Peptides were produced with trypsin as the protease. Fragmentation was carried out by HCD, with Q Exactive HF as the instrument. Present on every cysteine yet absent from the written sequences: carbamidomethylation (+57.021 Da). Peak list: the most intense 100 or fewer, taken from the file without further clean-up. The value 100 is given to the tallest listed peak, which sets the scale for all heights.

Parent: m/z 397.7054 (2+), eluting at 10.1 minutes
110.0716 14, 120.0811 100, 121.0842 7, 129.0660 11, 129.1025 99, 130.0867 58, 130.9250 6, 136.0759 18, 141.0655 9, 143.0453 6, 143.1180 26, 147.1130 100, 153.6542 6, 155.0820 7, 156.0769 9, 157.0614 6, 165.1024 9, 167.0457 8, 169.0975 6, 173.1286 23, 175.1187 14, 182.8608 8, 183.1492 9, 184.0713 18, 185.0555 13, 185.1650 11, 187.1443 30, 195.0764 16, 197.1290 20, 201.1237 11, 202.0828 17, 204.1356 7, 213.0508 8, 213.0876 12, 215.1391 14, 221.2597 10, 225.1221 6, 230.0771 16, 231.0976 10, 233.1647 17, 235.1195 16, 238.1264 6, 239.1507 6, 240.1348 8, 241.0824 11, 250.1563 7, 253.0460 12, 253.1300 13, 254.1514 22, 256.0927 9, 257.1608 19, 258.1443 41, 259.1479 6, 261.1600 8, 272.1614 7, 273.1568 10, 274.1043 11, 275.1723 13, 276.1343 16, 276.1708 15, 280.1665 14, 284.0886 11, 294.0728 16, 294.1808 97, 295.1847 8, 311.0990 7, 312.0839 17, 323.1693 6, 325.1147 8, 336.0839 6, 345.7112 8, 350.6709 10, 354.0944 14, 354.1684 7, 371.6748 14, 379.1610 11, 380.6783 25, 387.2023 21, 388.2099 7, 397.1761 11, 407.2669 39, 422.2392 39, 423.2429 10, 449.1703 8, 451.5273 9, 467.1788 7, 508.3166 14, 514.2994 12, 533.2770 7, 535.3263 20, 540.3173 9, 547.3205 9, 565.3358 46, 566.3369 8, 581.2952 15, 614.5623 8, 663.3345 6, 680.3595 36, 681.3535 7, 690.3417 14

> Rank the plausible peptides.
NDGTLFK, 0.99

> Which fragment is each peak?
120.0811 (F immonium); 121.0842 (F immonium iso1); 129.1025 (y1-H2O); 130.0867 (y1-NH3); 147.1130 (y1); 202.0828 (a2); 213.0508 (b2-NH3); 230.0771 (b2); 254.1514 (int. GTL-H2O); 256.0927 (int. DGT-H2O); 272.1614 (int. GTL); 274.1043 (int. DGT); 276.1708 (y2-H2O); 294.1808 (y2); 295.1847 (y2 iso1); 407.2669 (y3); 508.3166 (y4); 547.3205 (y5-H2O); 565.3358 (y5); 566.3369 (y5 iso1); 663.3345 (y6-NH3); 680.3595 (y6)

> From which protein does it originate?
Ubiquitin-activating enzyme E1 1 (UBA1, P22515), residues 223 to 229.

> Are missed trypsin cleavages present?
No site was missed.

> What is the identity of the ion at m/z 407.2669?
For m/z 407.2669, the assignment is y3: the last 3 residues (LFK), charge 1+.